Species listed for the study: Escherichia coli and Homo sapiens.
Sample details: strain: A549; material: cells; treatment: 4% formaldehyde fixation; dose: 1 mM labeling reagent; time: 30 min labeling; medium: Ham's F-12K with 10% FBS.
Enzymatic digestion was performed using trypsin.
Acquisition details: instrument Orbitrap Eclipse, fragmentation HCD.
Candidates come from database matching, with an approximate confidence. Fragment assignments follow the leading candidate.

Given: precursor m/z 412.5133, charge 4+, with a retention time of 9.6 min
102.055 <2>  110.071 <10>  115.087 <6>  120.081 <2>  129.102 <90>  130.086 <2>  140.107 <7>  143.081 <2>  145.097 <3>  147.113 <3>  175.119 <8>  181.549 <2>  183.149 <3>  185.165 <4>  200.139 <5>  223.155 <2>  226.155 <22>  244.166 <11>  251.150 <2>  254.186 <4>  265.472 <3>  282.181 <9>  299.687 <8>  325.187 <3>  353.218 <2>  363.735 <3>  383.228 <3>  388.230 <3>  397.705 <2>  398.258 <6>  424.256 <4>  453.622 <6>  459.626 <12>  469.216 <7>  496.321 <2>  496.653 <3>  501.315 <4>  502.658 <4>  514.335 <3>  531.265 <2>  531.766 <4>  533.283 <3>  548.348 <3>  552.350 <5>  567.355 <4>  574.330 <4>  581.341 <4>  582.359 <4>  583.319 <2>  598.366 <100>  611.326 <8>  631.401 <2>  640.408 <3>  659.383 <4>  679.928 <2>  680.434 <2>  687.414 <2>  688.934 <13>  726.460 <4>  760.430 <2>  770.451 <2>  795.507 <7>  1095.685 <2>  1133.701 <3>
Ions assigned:
147.11 y1
244.17 y2
514.34 y5
795.51 y7
398.26 y7++
1095.69 y10
548.35 y10++
640.41 y11++
688.93 y12++
459.63 y12+++
143.08 b2
552.35 b5
1133.70 b10
567.36 b10++
129.10 y1-H2O
130.09 y1-NH3
226.16 y2-H2O
631.40 y11-H2O++
679.93 y12-H2O++
115.09 a2
680.43 y12-H2O++ M+1
Sequence: AAKPK[+56.0262]TAKPK[+56.0262]AAKPK, strong, 90%
Chemical formula: C76H135N21O19; Error: -0.1 ppm; Matched intensity: 43%; Cleavages seen: 8 of 14; Taxon: Homo sapiens; Order not fixed by the main ion series: T6-K8, P9-K10, A11-K13